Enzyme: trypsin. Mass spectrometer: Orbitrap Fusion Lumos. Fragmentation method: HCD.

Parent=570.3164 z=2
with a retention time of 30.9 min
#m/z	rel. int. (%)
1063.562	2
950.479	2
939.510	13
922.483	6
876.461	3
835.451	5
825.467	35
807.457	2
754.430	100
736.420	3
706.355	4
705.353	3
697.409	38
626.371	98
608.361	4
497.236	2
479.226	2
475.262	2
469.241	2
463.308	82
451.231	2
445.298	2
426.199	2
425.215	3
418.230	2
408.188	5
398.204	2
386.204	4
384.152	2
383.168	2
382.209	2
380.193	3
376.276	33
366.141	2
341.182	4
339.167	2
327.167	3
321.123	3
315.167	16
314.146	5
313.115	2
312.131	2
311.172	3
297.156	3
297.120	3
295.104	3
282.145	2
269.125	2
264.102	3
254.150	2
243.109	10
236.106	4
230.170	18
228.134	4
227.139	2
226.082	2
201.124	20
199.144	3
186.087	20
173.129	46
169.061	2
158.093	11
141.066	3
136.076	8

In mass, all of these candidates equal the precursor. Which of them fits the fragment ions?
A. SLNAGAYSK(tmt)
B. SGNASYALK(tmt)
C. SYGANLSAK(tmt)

Which one? A, SLNAGAYSK(tmt). The number of matched b and y ions is 10 for A, 1 for B and 1 for C.

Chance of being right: 0.99
Annotation: Y immonium at 136.076; internal NA-CO at 158.093; a2 at 173.129; internal NA at 186.087; b2 at 201.124; internal LN at 228.134; tag ion at 230.170; internal NAG at 243.109; b3-H2O at 297.156; internal NAGA at 314.146; b3 at 315.167; y1 at 376.276; b4 at 386.204; b5-H2O at 425.215; b5-NH3 at 426.199; y2-H2O at 445.298; y2 at 463.308; b6-NH3 at 497.236; y3-H2O at 608.361; y3 at 626.371; y4 at 697.409; y5-H2O at 736.420; y5 at 754.430; y6-H2O at 807.457; y6 at 825.467; y7-NH3 at 922.483; y7 at 939.510